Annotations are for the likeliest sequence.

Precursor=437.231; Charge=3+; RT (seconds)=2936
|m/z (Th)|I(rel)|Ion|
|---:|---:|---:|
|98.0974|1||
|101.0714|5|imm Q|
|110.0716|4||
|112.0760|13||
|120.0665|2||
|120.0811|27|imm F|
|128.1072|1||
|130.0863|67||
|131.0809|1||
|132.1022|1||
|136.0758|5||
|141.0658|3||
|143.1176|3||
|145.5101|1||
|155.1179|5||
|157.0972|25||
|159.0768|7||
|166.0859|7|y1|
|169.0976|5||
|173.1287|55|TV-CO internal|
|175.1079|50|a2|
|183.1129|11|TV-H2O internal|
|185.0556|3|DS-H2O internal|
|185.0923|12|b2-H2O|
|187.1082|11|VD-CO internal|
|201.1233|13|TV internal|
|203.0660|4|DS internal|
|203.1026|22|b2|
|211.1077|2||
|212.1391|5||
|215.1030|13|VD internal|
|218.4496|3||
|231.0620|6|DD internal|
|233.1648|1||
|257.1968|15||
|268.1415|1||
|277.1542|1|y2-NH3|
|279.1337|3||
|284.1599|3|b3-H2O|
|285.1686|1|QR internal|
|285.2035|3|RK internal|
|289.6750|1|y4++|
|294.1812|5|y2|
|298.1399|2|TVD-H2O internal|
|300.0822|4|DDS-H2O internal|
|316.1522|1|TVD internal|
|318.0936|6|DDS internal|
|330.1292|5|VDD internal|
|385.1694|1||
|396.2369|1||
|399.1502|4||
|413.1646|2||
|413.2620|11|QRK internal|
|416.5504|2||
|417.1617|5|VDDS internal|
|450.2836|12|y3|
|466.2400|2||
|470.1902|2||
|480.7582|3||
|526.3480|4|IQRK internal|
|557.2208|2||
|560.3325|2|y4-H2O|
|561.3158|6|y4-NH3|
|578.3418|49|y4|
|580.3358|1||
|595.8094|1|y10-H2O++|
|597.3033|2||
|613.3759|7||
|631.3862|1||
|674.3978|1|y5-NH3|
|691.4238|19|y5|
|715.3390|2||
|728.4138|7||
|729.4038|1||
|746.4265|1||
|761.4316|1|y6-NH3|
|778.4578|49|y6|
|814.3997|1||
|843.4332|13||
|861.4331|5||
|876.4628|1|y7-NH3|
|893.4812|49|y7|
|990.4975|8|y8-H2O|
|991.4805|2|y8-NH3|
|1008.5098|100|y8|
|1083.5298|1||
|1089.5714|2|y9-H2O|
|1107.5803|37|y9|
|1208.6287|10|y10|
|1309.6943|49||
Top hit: TTVDDSIQRKF 0.99
Chemical formula: C56H92N16O20
Calculated mass: 1308.6674 Da
Bonds covered: 10 of 10
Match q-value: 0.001
Protein: Probable E3 ubiquitin-protein ligase HERC1 (HERC1, Q15751)
Position in protein: 3302-3312
Organism: Homo sapiens

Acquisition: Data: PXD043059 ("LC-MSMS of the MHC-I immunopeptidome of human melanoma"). The sample under study is from Homo sapiens. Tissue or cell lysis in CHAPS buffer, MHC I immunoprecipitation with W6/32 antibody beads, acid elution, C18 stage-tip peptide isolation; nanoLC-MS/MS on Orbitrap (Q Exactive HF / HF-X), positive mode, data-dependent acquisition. Recorded for this sample: extract: MHC class I immunoprecipitated peptides. A protease was not used on the sample before the peptides were measured.